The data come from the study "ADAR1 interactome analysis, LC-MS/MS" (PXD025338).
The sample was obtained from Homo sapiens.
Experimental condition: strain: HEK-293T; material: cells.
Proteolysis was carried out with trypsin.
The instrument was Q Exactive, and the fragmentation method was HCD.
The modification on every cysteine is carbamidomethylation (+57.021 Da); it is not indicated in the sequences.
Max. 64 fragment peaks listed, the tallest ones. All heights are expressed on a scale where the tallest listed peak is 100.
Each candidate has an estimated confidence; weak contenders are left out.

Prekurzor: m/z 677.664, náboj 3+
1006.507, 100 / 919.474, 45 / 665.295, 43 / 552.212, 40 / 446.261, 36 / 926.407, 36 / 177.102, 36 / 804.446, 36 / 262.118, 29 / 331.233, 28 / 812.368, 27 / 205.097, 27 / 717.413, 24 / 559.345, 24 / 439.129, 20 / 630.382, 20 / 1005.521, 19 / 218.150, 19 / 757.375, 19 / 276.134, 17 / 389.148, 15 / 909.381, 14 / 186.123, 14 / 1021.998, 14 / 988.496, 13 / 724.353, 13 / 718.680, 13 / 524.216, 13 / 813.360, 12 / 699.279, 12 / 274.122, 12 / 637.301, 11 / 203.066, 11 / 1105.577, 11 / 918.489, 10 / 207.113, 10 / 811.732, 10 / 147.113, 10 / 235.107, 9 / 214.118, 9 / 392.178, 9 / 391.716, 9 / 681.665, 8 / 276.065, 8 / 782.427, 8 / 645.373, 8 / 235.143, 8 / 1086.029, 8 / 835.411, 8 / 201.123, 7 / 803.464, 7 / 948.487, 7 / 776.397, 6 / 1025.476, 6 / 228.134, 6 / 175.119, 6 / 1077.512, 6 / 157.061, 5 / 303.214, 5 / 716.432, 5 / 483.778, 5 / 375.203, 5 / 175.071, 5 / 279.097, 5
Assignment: ICDYLFNVSDSSALN(+0.98)LAK, 99%
PTMs: deamidation on N15 | Elemental formula: C89H139N21O31S | Theoretical neutral mass: 2029.9667 Da | Bond coverage: 16 of 17 | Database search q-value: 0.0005 | Residues the ladder does not order: I1-C2
Fragment ions:
y1 147.113
y2 218.150
y3 331.233
y4 446.261
y5 559.345
y6 630.382
y7 717.413
y8 804.446
y9 919.474
y10 1006.507
y11 1105.577
b2 274.122
b3 389.148
b4 552.212
b5 665.295
b6 812.368
b7 926.407
b8 1025.476
y2-17 201.123
y10-18 988.496
b7-17 909.381
a4 524.216
a5 637.301
SS-18 internal 157.061
SS internal 175.071
NV-28 internal 186.123
SD internal 203.066
NV internal 214.118
FN internal 262.118
CD internal 276.065
DY internal 279.097
LFN internal 375.203
DYL internal 392.178
CDY internal 439.129